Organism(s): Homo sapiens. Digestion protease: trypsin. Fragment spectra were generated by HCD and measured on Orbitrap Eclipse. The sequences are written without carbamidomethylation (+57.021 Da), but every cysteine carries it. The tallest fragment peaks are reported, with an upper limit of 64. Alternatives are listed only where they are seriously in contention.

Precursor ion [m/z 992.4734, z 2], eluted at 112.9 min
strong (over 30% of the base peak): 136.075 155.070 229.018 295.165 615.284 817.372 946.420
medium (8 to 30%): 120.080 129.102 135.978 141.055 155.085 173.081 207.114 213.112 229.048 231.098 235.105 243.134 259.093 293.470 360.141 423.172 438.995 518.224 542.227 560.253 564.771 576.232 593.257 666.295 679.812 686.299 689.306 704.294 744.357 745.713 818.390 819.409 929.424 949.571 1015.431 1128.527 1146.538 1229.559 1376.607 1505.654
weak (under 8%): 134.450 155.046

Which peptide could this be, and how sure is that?
* ADLEM(ox)QIESLTEELAYL	99%

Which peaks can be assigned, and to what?
295.165 y2; 576.232 b5; 704.294 b6; 817.372 b7; 946.420 b8; 1146.538 b10; 1376.607 b12; 1505.654 b13; 1015.431 b9-18; 1128.527 b10-18; 1229.559 b11-18; 360.141 int. TEE; 518.224 int. LEM(ox)Q; 136.075 Imm-Y